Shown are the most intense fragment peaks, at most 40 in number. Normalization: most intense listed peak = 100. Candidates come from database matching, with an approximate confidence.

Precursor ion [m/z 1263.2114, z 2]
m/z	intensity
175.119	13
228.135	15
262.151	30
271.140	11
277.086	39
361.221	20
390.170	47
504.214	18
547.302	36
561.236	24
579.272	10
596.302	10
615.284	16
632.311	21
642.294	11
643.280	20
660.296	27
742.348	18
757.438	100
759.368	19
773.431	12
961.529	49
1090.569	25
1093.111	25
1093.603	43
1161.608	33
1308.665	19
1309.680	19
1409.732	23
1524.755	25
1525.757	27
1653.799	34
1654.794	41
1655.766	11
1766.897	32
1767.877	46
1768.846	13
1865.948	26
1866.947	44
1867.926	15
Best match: LNIPIISAAMDTVSEKDLAIALAR, probability 60%
Observed mass: 2524.408 Da
Ions assigned:
175.119,y(1)
1093.111,y(21)²⁺
228.135,b(2)
1409.732,b(14)-NH3
Likely also present: M[+15.9949]ELNGVVIEDTFAEGFPIWVSR/2 at m/z 1263.12, with y(2) 262.151, b(2) 277.086, y(3) 361.221, b(3) 390.170, b(4) 504.214, y(4) 547.302, b(5) 561.236, y(6) 757.438, b(7) 759.368, y(8) 961.529, y(9) 1090.569, y(10) 1161.608, y(13) 1524.755, y(14) 1653.799, y(16) 1865.948

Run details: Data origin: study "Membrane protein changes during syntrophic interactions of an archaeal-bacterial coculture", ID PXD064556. Species listed for the study: Nitratidesulfovibrio vulgaris str. Hildenborough and Methanococcus maripaludis S2. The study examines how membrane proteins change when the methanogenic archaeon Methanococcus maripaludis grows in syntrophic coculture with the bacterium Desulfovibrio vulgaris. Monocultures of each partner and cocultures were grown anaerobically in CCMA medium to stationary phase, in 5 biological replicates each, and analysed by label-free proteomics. The proteins were cleaved with trypsin. Spectra were acquired by HCD fragmentation; the instrument was Orbitrap Exploris 480.